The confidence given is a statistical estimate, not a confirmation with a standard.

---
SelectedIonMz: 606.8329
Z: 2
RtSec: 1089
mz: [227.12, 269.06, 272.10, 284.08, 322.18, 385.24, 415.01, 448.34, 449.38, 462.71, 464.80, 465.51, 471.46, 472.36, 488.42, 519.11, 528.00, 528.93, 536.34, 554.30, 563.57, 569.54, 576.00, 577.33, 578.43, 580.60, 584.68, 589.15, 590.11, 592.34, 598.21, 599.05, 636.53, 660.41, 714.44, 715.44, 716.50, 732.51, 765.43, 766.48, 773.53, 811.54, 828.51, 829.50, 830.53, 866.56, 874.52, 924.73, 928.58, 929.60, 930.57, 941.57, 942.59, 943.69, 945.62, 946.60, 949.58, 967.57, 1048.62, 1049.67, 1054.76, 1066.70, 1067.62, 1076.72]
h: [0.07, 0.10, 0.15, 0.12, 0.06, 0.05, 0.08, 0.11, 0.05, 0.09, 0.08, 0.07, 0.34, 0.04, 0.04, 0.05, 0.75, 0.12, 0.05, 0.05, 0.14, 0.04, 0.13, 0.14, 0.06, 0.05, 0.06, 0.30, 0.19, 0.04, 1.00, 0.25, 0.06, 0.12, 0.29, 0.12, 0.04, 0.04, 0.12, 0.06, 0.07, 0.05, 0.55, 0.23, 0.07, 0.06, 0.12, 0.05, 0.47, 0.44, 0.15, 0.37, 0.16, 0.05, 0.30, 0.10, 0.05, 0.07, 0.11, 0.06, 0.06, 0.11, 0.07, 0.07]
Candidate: SAILNHETTVK
Confidence: 99%
Mods: none
Molecular formula: C52H89N15O18
Calculated mass: 1211.6510 Da
Bond coverage: 10 of 10
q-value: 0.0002
Peak identities:
m/z 448.34: y4
m/z 577.33: y5
m/z 714.44: y6
m/z 828.51: y7
m/z 415.01: y7^2+
m/z 941.57: y8
m/z 471.46: y8^2+
m/z 1054.76: y9
m/z 528.00: y9^2+
m/z 563.57: y10^2+
m/z 272.10: b3
m/z 385.24: b4
m/z 636.53: b6
m/z 765.43: b7
m/z 866.56: b8
m/z 967.57: b9
m/z 1066.70: b10
m/z 811.54: y7-NH3
m/z 949.58: b9-H2O
m/z 1048.62: b10-H2O
m/z 598.21: precursor-H2O^2+
m/z 578.43: y5 13C
m/z 715.44: y6 13C
m/z 766.48: b7 13C
m/z 829.50: y7 13C
m/z 942.59: y8 13C
m/z 1067.62: b10 13C

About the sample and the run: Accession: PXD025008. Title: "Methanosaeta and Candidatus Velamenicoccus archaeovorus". Experimental condition: run type: fraction series; organism: Methanosaeta and Candidatus Velamenicoccus archaeovorus (enrichment culture); material: cells; medium: methanogenic medium with limonene as carbon source; extract: 10 000 S pellet (10kS cells); fraction: gel slice 04. Enzyme: trypsin. For these measurements the instrument was LTQ Orbitrap Velos and fragmentation was done by CID. Fragments were measured at unit resolution, so match them within 0.5 m/z.